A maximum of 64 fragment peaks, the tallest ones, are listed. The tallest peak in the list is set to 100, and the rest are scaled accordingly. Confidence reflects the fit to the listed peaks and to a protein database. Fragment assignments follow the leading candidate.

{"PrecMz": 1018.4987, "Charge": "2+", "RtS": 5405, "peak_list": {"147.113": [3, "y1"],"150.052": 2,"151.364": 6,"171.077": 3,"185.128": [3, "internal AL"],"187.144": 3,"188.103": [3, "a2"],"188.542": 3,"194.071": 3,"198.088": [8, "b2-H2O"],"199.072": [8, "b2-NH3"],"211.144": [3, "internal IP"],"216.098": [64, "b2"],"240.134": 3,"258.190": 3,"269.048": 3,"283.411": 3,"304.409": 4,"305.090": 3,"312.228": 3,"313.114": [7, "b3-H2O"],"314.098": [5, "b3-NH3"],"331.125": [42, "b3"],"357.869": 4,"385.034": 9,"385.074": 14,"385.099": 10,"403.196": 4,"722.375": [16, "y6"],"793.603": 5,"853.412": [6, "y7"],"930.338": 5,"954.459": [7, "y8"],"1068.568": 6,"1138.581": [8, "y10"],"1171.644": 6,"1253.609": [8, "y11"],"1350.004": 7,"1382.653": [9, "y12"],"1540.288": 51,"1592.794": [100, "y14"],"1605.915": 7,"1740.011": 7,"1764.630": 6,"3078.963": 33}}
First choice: NTDIPLEDALTMFEEGIK, almost certain
Monoisotopic mass: 2034.9820 Da
Mass error: +0.4 ppm
Matched intensity: 58%
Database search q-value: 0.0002
Neutral mass: 2034.983 Da

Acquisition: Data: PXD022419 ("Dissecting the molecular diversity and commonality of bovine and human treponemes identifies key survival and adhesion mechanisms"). Sample conditions: organism: Treponema phagedenis; material: cell pellet. Proteolytic enzyme: trypsin. Measurements were performed with Q Exactive as the instrument.